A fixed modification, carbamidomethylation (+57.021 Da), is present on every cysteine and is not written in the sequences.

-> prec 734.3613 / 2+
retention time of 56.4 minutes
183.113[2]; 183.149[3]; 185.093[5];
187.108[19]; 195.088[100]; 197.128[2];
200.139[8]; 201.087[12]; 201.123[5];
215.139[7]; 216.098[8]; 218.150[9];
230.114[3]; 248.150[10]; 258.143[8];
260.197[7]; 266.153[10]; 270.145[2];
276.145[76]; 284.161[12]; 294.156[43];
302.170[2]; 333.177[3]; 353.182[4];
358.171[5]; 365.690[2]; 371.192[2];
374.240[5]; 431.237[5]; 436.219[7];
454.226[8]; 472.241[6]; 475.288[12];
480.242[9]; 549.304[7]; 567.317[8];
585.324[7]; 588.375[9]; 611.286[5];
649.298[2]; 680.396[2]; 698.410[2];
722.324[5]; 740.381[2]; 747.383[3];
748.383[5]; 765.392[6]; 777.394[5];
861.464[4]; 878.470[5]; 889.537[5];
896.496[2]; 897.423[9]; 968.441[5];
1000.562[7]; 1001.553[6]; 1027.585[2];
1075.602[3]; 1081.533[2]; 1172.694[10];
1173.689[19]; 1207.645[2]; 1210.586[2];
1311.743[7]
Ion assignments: 218.150 (y2+ +AK), 333.177 (y3+ +D), 480.242 (y4+ +F), 611.286 (y5+ +M), 968.441 (y8+ +TQQ), 1081.533 (y9+ +L), 1210.586 (y10+ +E), 187.108 (b2+ +SV), 258.143 (b3+ +A), 200.139 (y2-H2O+), 201.123 (y2-NH3+), 722.324 (y6-NH3+)
Call: SVAELTQQMFDAK (probable, 90%)
Mods: none
Calculated mass: 1466.7075 Da
Mass error: +0.4 ppm
Measured neutral mass: 1466.708 Da

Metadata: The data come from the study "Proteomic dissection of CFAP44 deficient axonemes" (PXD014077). Organism(s): Leishmania mexicana MHOM/GT/2001/U1103. Cleavage enzyme: trypsin. Data were collected with HCD fragmentation on Q Exactive.